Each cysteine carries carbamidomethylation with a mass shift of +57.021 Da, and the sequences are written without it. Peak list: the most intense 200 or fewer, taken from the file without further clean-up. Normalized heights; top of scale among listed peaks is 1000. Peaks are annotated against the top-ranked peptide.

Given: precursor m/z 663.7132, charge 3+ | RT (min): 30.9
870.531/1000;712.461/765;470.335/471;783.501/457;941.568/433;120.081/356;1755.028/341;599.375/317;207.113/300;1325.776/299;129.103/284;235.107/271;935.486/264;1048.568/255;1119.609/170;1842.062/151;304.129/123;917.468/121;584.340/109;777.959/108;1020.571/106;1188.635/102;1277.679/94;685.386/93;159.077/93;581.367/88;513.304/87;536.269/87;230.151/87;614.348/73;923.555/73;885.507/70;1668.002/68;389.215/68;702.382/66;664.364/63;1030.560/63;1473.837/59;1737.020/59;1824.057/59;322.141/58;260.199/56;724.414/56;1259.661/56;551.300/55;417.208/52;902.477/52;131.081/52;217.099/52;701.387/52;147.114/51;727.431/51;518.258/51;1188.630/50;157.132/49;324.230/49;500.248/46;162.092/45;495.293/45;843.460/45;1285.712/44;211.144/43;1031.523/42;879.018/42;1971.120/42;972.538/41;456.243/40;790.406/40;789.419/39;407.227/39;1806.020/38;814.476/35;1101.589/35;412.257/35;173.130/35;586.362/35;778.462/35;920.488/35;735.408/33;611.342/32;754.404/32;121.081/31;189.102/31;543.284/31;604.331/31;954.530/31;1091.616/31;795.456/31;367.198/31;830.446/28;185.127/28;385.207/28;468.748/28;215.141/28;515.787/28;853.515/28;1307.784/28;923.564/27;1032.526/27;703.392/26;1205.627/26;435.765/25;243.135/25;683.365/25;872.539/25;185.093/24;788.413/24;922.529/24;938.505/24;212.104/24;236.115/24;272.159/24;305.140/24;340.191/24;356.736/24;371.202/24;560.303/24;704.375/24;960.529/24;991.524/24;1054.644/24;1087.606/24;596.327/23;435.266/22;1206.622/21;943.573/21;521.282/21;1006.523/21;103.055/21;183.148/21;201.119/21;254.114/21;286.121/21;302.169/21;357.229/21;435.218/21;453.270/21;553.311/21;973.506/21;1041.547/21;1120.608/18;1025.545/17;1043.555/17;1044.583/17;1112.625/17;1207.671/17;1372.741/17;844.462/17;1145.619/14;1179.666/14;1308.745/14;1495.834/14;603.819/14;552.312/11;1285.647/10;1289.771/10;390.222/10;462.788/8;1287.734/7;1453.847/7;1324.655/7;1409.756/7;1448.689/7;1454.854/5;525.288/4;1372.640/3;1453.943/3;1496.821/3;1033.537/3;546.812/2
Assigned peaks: 147.114 -> y1 +K; 260.199 -> y2 +L; 470.335 -> y4 +PL; 599.375 -> y5 +E; 712.461 -> y6 +I; 356.736 -> y6^2; 783.501 -> y7 +A; 870.531 -> y8 +S; 435.765 -> y8^2; 941.568 -> y9 +A; 1054.644 -> y10 +L; 1325.776 -> y13 +PSS; 1453.847 -> y14 +K; 727.431 -> y14^2; 777.959 -> y15^2 +T; 1668.002 -> y16 +L; 1755.028 -> y17 +S; 1842.062 -> y18 +S; 235.107 -> b2 +FS; 322.141 -> b3 +S; 435.218 -> b4 +L; 536.269 -> b5 +T; 935.486 -> b9; 1048.568 -> b10 +L; 1119.609 -> b11 +A; 560.303 -> b11^2; 603.819 -> b12^2 +S; 1277.679 -> b13 +A; 129.103 -> y1-H2O; 581.367 -> y5-H2O; 853.515 -> y8-NH3; 923.555 -> y9-H2O; 1308.745 -> y13-NH3; 1737.020 -> y17-H2O; 1824.057 -> y18-H2O; 217.099 -> b2-H2O; 304.129 -> b3-H2O; 417.208 -> b4-H2O; 518.258 -> b5-H2O; 830.446 -> b8-H2O; 917.468 -> b9-H2O; 1030.560 -> b10-H2O; 515.787 -> b10-H2O^2; 1101.589 -> b11-H2O; 551.300 -> b11-H2O^2; 1188.630 -> b12-H2O; 1259.661 -> b13-H2O; 1372.741 -> b14-H2O; 207.113 -> a2; 407.227 -> a4; 1020.571 -> a10; 1091.616 -> a11; 131.081 -> internal-AS-CO; 157.132 -> internal-LA-CO; 159.077 -> internal-AS; 183.148 -> internal-PL-CO; 185.093 -> internal-PS; 185.127 -> internal-LA; 211.144 -> internal-PL; 215.141 -> internal-LT; 230.151 -> internal-TK; 243.135 -> internal-IE; 272.159 -> internal-SLA; 302.169 -> internal-SLT; 324.230 -> internal-PLL; 385.207 -> internal-PSSL; 453.270 -> internal-IEPL; 456.243 -> internal-PSSLA; 120.081 -> imm(F); 778.462 -> y15^2 13C; 1120.608 -> b11 13C; 1454.854 -> y14 13C
Proposed peptide: FSSLTKPSSLASAIEPLLK
ID confidence: 99%
Not ruled out: none in contention
Formula: C91H153N21O28 | Monoisotopic mass: 1988.1194 Da | Precursor mass error: -0.8 ppm | Cleavages seen: 15 of 18 | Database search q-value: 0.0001

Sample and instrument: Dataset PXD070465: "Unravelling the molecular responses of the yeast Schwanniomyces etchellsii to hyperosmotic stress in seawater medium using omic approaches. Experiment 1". The peptides come from proteins digested with trypsin. Run on TripleTOF 6600+.